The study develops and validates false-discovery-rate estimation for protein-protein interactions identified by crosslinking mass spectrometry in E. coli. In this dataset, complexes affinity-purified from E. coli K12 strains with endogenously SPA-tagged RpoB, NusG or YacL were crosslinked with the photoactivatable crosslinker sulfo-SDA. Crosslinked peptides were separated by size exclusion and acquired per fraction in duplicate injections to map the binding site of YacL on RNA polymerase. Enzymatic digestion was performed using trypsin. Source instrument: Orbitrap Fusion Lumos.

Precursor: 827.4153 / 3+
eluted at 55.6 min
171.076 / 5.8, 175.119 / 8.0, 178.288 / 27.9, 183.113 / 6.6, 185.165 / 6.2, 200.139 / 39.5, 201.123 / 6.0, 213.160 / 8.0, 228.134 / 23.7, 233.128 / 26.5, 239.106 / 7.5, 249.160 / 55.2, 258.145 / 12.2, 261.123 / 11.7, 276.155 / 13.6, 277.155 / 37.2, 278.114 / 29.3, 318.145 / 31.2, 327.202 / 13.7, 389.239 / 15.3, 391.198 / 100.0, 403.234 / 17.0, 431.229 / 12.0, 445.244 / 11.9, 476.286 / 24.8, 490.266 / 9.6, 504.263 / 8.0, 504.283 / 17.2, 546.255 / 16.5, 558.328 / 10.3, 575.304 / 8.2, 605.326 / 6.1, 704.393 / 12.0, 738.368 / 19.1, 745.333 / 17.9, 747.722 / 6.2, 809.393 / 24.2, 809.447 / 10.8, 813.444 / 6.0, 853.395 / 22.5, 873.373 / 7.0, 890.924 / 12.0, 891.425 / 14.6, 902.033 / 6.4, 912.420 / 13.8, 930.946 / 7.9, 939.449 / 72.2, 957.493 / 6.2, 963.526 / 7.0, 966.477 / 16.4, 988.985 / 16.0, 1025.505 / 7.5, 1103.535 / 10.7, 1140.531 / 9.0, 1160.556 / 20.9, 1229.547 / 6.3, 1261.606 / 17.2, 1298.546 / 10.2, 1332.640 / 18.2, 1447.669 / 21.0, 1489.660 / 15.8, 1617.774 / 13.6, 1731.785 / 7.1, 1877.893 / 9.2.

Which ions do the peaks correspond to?
internal IV-CO 185.165 | internal NI-CO 200.139 | internal IV 213.160 | internal NI 228.134 | internal PY-CO 233.128 | a2 249.160 | y2-H2O 258.145 | internal PY 261.123 | y2 276.155 | b2 277.155 | internal YN 278.114 | internal PYG 318.145 | internal NIV 327.202 | y3 389.239 | b3 391.198 | internal PYGI 431.229 | a4 476.286 | internal YNIV 490.266 | y4 504.263 | b4 504.283 | internal PYGID 546.255 | y5 575.304 | y6 738.368 | y15++ 809.393 | y7 853.395 | y16++ 890.924 | y16++ isotope 891.425 | y17++ 939.449 | y8 966.477 | b18++ 988.985 | y9 1103.535 | y10 1160.556 | y11 1261.606 | y12 1332.640 | y13 1447.669 | y15 1617.774 | y17 1877.893

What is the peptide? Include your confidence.
- LYNIVPYGIDATGHIDYADLEK (0.99)

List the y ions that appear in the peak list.
y2, y3, y4, y5, y6, y7, y8, y9, y10, y11, y12, y13, y15, y16 and y17.

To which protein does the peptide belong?
Serine hydroxymethyltransferase (glyA, Q8XA55), residues 139 to 160.